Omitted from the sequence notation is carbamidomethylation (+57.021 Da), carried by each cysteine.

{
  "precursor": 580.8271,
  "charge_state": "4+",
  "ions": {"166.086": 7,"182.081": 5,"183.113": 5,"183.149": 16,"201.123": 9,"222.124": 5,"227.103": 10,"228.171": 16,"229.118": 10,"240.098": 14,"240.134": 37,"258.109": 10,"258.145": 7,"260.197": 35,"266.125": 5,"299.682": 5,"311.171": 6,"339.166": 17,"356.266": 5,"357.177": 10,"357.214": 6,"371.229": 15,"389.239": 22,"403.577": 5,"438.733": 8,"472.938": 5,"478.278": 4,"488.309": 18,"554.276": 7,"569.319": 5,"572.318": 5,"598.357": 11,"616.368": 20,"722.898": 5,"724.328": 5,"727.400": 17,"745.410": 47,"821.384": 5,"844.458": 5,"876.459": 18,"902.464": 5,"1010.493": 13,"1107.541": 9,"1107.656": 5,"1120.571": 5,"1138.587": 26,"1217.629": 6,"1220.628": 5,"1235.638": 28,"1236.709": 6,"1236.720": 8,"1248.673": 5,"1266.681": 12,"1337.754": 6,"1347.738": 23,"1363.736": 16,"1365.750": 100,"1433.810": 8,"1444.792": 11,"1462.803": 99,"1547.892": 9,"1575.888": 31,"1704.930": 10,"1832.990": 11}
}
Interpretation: VKKSAKKAHEEEPIEQVEKL
Match confidence: confident
Chemical formula: C102H174N28O33
Precursor error: -0.2 ppm
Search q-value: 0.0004
Taxon: Caenorhabditis elegans
Observed mass: 2319.279 Da
What each peak is: 260.197 [y2], 389.239 [y3], 488.309 [y4], 616.368 [y5], 745.410 [y6], 478.278 [y8^2], 228.171 [b2], 356.266 [b3], 1107.656 [b10], 1236.709 [b11], 1365.750 [b12], 1462.803 [b13], 1575.888 [b14], 1704.930 [b15], 1832.990 [b16], 371.229 [y3-H2O], 598.357 [y5-H2O], 299.682 [y5-H2O^2], 727.400 [y6-H2O], 1347.738 [b12-H2O], 1444.792 [b13-H2O], 722.898 [b13-H2O^2], 844.458 [b15-NH3^2], 1337.754 [a12], 1547.892 [a14], 201.123 [int VE-CO], 227.103 [int EP], 229.118 [int VE], 240.098 [int EQ-H2O], 240.134 [int EK-H2O], 258.109 [int EQ], 258.145 [int EK], 339.166 [int EQV-H2O], 357.177 [int EQV], 357.214 [int VEK]

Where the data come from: Species sampled: Caenorhabditis elegans. The digesting enzyme was chymotrypsin.